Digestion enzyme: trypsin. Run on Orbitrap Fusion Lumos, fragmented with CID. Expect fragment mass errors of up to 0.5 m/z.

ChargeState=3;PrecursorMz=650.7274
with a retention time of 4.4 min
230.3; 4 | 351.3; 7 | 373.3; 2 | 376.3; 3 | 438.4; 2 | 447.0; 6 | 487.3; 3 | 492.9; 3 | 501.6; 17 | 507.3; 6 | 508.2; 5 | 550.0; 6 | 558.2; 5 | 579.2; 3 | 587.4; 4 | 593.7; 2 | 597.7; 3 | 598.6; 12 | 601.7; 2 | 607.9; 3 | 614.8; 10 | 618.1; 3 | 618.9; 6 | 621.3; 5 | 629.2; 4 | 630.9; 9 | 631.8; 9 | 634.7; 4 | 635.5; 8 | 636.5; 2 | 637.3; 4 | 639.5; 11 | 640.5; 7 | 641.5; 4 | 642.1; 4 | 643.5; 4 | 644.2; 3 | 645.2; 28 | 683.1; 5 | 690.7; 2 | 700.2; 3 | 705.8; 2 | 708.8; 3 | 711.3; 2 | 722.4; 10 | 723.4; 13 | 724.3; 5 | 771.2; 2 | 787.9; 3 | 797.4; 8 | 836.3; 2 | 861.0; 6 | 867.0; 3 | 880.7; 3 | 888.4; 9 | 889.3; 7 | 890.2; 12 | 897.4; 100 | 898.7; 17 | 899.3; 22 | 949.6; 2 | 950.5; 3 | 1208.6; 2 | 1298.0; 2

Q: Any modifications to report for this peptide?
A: Yes, this peptide has a TMT 6/10/11-plex tag on the N-terminus, a TMT 6/10/11-plex tag on K1 and a TMT 6/10/11-plex tag on K10.

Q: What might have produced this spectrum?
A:
1. (tmt)-K(tmt)REEILSEMK(tmt) | almost certain, 99%

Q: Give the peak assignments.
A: 376.3 -> y1 | 507.3 -> y2 | 723.4 -> y4 | 949.6 -> y6 | 587.4 -> b1 | 501.6 -> b4^2 | 614.8 -> b6^2 | 722.4 -> b8^2 | 787.9 -> b9^2 | 724.3 -> y4 M+1

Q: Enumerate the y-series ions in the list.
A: y1, y2, y4 and y6.

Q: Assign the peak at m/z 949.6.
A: m/z 949.6 is due to y6, that is, the last 6 residues (ILSEMK), charge 1+.

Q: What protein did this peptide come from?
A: APOBEC1 complementation factor (A1cf, Q5YD48), residues 148 to 157.

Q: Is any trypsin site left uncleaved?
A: 2, located after K1 and R2.